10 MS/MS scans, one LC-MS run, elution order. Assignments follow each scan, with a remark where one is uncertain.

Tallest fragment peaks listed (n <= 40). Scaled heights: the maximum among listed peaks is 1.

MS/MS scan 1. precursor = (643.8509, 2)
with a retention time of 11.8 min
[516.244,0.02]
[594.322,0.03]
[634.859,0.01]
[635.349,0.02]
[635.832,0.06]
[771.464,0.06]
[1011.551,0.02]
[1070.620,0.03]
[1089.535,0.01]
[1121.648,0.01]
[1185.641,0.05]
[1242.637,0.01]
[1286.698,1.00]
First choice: TN(deam)GNKPLTLAEK
Confidence: 0.90
Theoretical neutral mass: 1285.6878 Da
Precursor error: -0.4 ppm
Ion assignments:
516.244: b5
771.464: y7
1011.551: b10
1070.620: y10
1185.641: y11
1286.698: precursor

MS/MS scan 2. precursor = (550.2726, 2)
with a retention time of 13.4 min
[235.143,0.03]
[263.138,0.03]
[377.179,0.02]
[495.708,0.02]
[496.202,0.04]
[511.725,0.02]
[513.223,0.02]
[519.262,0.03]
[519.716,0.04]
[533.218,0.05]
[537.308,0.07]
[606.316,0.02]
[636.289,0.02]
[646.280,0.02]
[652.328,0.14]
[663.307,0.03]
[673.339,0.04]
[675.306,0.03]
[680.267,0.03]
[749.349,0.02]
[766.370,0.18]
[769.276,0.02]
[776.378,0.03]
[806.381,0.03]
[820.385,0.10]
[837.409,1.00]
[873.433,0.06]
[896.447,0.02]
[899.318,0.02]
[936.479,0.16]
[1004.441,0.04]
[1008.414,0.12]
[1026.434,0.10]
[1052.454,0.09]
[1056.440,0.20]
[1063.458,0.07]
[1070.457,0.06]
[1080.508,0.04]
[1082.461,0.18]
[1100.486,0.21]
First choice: YVANN(deam)GGYIK
Confidence: 0.98
Theoretical neutral mass: 1098.5346 Da
Precursor error: -3.6 ppm
Ion assignments:
235.143: a2
263.138: b2
537.308: y5
652.328: y6
749.349: y7-NH3
766.370: y7
820.385: y8-NH3
837.409: y8
936.479: y9

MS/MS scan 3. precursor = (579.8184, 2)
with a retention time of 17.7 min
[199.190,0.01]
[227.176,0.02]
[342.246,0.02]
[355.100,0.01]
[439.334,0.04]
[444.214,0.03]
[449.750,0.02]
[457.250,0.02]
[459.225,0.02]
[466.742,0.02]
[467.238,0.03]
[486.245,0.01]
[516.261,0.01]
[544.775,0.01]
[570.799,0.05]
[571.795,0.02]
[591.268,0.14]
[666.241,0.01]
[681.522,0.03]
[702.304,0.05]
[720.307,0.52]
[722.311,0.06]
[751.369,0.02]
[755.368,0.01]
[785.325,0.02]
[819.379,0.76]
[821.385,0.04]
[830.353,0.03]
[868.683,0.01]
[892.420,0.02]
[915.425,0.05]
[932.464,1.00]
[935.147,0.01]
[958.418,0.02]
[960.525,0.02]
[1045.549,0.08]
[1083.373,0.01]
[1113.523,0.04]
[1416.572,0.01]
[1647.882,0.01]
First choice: LIIVENC(pam)QR
Confidence: 0.70
Ion assignments:
227.176: b2
591.268: y4
702.304: y5-H2O
720.307: y5
819.379: y6
932.464: y7
1045.549: y8

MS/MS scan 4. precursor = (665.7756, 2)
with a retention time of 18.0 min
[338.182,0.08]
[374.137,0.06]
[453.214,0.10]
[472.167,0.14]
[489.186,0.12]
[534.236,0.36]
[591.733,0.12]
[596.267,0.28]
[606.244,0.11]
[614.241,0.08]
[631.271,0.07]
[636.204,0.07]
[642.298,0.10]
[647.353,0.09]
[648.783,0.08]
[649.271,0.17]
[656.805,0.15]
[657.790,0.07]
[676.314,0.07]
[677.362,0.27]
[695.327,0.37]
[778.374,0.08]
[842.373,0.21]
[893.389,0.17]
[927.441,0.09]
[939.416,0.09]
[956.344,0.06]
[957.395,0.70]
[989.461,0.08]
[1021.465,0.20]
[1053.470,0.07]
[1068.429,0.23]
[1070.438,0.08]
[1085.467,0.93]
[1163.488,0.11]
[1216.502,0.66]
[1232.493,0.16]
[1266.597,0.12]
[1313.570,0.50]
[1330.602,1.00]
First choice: NMQDM(ox)VE(me)DYR
Confidence: 0.80
Also possible: NMQDM(ox)VED(me)YR 0.05
The site of the modification is ambiguous.
Ion assignments, assuming the first:
338.182: y2
453.214: y3
534.236: y8-H2O++
596.267: y4
636.204: b5
695.327: y5
778.374: y6-CH4SO
842.373: y6
957.395: y7
1068.429: y8-NH3
1085.467: y8
1216.502: y9

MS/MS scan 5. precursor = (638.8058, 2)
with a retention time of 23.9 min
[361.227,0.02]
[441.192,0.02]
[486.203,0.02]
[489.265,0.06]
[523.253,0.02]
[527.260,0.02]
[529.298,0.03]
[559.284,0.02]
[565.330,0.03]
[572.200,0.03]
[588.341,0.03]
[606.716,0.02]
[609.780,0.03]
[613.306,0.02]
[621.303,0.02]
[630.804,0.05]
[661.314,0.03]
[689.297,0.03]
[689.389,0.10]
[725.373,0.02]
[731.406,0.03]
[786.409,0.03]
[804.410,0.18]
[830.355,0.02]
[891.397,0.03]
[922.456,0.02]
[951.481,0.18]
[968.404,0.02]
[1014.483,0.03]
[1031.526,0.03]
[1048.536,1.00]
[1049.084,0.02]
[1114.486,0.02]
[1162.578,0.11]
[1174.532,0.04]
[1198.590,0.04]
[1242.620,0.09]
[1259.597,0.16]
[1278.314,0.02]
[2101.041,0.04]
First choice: NNPFN(deam)TVENVK
Confidence: 0.90
Theoretical neutral mass: 1275.6095 Da
Precursor error: -9.8 ppm
Ion assignments:
489.265: y4
588.341: y5
689.297: b6
689.389: y6
786.409: y7-H2O
804.410: y7
951.481: y8
1048.536: y9
1162.578: y10

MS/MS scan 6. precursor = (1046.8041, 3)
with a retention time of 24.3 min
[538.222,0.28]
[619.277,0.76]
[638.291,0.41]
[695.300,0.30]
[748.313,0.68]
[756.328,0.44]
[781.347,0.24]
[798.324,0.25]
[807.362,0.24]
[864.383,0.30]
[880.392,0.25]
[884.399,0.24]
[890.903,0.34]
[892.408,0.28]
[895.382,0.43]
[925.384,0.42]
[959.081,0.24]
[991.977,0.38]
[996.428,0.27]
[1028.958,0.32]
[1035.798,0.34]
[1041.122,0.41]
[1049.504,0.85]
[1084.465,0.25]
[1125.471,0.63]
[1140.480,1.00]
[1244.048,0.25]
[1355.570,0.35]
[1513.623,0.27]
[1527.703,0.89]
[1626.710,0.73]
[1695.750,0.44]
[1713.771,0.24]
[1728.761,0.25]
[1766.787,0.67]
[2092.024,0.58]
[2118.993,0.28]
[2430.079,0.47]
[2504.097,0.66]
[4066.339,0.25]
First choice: none found

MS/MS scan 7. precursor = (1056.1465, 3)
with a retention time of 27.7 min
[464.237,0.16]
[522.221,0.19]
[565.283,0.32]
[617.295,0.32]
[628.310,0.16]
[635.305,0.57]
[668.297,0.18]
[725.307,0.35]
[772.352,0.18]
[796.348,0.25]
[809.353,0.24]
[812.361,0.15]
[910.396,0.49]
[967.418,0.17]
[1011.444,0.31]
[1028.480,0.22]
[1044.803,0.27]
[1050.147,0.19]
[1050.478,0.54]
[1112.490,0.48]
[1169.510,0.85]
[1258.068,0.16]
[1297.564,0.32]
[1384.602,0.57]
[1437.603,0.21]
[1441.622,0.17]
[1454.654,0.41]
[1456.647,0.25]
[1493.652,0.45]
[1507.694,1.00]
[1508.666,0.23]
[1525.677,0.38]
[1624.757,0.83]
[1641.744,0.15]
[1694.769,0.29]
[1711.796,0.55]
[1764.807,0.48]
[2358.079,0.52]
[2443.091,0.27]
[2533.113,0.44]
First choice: TYADALC(pam)GTGETVTAVSASQGTTNAC(cam)TTDTK
Confidence: 0.90
Theoretical neutral mass: 3165.4078 Da
Precursor error: +3.1 ppm
Ion assignments:
464.237: y4
522.221: b5
565.283: y5
617.295: b6-H2O
635.305: b6
725.307: y6
796.348: y7
809.353: b7
812.361: y16-H2O++
910.396: y8
967.418: b9
1011.444: y9
1050.147: precursor-H2O+++
1050.478: precursor-NH3+++
1112.490: y10
1169.510: y11
1297.564: y12
1384.602: y13
1454.654: b14
1525.677: b15
1624.757: b16
1641.744: y16
1694.769: y17-H2O
1711.796: b17
1764.807: b18-H2O
2358.079: y24

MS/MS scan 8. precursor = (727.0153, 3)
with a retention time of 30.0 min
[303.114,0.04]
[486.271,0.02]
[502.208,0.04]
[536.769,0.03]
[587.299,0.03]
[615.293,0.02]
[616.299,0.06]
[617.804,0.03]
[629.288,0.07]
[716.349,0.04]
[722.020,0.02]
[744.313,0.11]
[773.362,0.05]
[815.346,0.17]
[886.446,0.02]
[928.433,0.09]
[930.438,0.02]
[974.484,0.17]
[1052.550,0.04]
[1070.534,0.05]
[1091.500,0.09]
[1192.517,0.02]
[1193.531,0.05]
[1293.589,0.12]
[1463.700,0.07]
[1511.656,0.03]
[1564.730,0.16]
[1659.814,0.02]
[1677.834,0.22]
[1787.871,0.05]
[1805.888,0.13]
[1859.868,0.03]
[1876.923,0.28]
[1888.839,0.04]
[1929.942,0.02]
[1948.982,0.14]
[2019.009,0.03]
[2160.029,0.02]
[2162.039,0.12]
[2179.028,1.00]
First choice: C(cam)AAAQLTGITTYLADGNC(pam)HK
Confidence: 0.70
Ion assignments:
303.114: b3
502.208: b5
587.299: a6
615.293: b6
629.288: y5
716.349: b7
744.313: y6
773.362: b8
815.346: y7
886.446: b9
928.433: y8
974.484: y18++
1070.534: b11-H2O
1091.500: y9
1293.589: y11
1463.700: y13
1564.730: y14
1659.814: y15-H2O
1677.834: y15
1787.871: y16-H2O
1805.888: y16
1876.923: y17
1929.942: y18-H2O
2019.009: y19
2179.028: precursor

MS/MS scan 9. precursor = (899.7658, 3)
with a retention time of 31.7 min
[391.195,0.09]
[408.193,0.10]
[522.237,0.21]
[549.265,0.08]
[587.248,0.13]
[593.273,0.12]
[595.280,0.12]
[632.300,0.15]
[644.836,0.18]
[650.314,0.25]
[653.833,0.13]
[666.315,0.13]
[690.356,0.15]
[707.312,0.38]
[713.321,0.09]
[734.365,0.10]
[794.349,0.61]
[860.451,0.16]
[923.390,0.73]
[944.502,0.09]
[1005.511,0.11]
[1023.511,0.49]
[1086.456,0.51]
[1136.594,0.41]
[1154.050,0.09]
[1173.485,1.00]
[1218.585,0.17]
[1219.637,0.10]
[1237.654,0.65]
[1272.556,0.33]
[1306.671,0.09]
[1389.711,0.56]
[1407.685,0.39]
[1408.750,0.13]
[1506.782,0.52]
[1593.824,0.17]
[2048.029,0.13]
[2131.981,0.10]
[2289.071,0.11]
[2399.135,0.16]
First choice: VYGAGTTPLYLTSTVSYESNANSC(pam)K
Confidence: 0.75
Ion assignments:
391.195: b4
408.193: y3
522.237: y4
549.265: b6
587.248: y10++
593.273: y5
632.300: b7-H2O
650.314: b7
707.312: y6
794.349: y7
860.451: b9
923.390: y8
1005.511: b10-H2O
1023.511: b10
1086.456: y9
1136.594: b11
1154.050: y21++
1173.485: y10
1219.637: b12-H2O
1237.654: b12
1272.556: y11
1306.671: b13-H2O
1506.782: b15-H2O
1593.824: b16-H2O
2131.981: y19-NH3
2289.071: y21-H2O

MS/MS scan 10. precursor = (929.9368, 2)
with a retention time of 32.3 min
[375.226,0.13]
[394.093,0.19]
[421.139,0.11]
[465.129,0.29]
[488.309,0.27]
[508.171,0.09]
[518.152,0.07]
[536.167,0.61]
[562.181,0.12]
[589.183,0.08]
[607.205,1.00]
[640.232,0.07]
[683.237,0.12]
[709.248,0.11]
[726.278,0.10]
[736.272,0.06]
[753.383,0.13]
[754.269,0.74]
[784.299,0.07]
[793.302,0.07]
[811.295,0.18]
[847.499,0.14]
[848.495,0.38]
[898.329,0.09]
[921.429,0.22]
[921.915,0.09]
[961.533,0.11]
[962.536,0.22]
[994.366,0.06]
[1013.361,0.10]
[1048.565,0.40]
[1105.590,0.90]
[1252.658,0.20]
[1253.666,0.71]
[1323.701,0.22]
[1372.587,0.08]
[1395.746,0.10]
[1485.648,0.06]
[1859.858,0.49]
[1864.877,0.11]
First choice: DDM(diox)AAAFGSNPYVIVEK
Confidence: 0.85
Theoretical neutral mass: 1857.8455 Da
Precursor error: +7.3 ppm
Ion assignments:
375.226: y3
394.093: b3
421.139: internal-DM(diox)AA
465.129: b4
488.309: y4
508.171: a5
518.152: b5-H2O
536.167: b5
607.205: b6
726.278: a7
754.269: b7
811.295: b8
847.499: y7
898.329: b9
921.429: precursor-NH3++
961.533: y8
994.366: b10-H2O
1048.565: y9
1105.590: y10
1252.658: y11
1323.701: y12

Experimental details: The sample was sourced from Phytophthora nicotianae. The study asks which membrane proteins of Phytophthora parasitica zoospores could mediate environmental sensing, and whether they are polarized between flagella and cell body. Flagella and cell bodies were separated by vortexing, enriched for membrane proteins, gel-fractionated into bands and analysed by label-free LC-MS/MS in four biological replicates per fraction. Sample details: material: zoospore cell body membrane fraction; time: zoospore stage; medium: V8 liquid medium, then 2% water agar for 7 days, zoospores released in water; extract: membrane-enriched (Mem-PER), SDS-PAGE gel band in-gel tryptic digest. The peptides result from digestion with trypsin. MS instrument: timsTOF Pro.